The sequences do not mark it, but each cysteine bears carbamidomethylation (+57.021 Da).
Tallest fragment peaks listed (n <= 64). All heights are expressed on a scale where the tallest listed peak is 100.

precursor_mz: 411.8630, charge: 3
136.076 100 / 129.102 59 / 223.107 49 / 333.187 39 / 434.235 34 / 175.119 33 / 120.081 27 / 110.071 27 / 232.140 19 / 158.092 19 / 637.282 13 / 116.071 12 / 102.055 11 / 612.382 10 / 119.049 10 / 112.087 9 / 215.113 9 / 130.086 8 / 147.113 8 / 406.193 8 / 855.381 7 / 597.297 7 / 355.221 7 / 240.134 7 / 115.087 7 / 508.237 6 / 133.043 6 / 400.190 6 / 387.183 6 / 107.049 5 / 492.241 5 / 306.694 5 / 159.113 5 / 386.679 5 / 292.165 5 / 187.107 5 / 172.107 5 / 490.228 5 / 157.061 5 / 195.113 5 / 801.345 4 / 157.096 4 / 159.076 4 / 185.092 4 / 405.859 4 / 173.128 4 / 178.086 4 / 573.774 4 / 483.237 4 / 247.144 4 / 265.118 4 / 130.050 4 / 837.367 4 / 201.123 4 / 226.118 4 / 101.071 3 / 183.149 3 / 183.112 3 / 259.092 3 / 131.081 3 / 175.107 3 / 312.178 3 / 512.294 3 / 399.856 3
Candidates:
1) SYKEEYTTGR (99%)
Chemical formula: C53H80N14O20
Precursor error: -0.1 ppm
Intensity explained: 57%
Measured neutral mass: 1232.567 Da
Residues the ladder does not order: none
Identified fragments:
136.076 100 = immonium Y / 129.102 59 = ? / 223.107 49 = a2 / 333.187 39 = y3 / 434.235 34 = y4 / 175.119 33 = y1 / 120.081 27 = ? / 110.071 27 = ? / 232.140 19 = y2 / 158.092 19 = y1-NH3 / 637.282 13 = b5 / 116.071 12 = ? / 102.055 11 = immonium E / 612.382 10 = ? / 119.049 10 = ? / 112.087 9 = immonium R-NH3 / 215.113 9 = y2-NH3 / 130.086 8 = ? / 147.113 8 = ? / 406.193 8 = ? / 855.381 7 = y7 / 597.297 7 = y5 / 355.221 7 = ? / 240.134 7 = ? / 115.087 7 = ? / 508.237 6 = b4 / 133.043 6 = ? / 400.190 6 = ? / 387.183 6 = ? / 107.049 5 = ? / 492.241 5 = y8^2 / 306.694 5 = ? / 159.113 5 = ? / 386.679 5 = ? / 292.165 5 = int(YK) / 187.107 5 = ? / 172.107 5 = ? / 490.228 5 = b4-H2O / 157.061 5 = ? / 195.113 5 = ? / 801.345 4 = ? / 157.096 4 = ? / 159.076 4 = int(TG) / 185.092 4 = ? / 405.859 4 = prec-H2O^3 / 173.128 4 = ? / 178.086 4 = ? / 573.774 4 = y9^2 / 483.237 4 = y8-H2O^2 / 247.144 4 = ? / 265.118 4 = int(YT) / 130.050 4 = ? / 837.367 4 = y7-H2O / 201.123 4 = ? / 226.118 4 = ? / 101.071 3 = ? / 183.149 3 = ? / 183.112 3 = ? / 259.092 3 = int(EE) / 131.081 3 = int(TG-CO) / 175.107 3 = ? / 312.178 3 = ? / 512.294 3 = ? / 399.856 3 = ?

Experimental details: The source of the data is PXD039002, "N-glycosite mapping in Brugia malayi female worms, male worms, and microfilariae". Organism(s): Brugia malayi. Recorded for this sample: material: whole worms; time: adult male; treatment: PNGase F deglycosylation in 18O water; extract: total tryptic peptides (no enrichment). Proteolysis was carried out with trypsin. Acquisition instrument: Q Exactive.